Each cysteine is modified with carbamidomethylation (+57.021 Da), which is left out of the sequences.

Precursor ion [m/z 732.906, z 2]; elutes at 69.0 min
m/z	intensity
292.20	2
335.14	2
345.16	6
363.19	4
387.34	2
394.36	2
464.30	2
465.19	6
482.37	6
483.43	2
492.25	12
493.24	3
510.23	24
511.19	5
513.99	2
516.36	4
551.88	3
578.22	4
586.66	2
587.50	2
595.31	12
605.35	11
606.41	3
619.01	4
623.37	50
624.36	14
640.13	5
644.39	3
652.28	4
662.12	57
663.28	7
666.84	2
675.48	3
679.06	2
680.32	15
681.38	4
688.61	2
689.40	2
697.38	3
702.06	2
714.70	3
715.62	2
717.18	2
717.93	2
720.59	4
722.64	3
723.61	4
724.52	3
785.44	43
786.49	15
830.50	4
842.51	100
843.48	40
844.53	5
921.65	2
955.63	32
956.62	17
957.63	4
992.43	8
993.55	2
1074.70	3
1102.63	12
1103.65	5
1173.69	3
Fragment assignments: b4-H2O (345.16); b4 (363.19); y3 (387.34); b5-H2O (492.25); b5 (510.23); b5 13C (511.19); y4 (516.36); y10++ (551.88); a6 (595.31); b6-H2O (605.35); b6-H2O 13C (606.41); b6 (623.37); b6 13C (624.36); b7 (680.32); b7 13C (681.38); y7 (785.44); y7 13C (786.49); y8 (842.51); y8 13C (843.48); y9 (955.63); y9 13C (956.62); y10 (1102.63); y10 13C (1103.65); y11 (1173.69)
Leading candidate: SGFAFIGPTAEVIR - very high, 99%
Mods: none
Elemental formula: C68H105N17O19
Cleavages seen: 7 of 13
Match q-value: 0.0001
Residues the ladder does not order: S1-F3, P8-A10, V12-R14

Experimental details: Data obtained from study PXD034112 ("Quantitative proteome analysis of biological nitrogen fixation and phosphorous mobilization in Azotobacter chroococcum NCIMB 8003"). Conditions of this sample: organism: Azotobacter chroococcum; strain: NCIMB 8003; material: cells. Peptides were generated by digestion with trypsin. The mass spectrometer used was Orbitrap Fusion, with CID as the fragmentation method. MS2 resolution: low (0.5 m/z tolerance).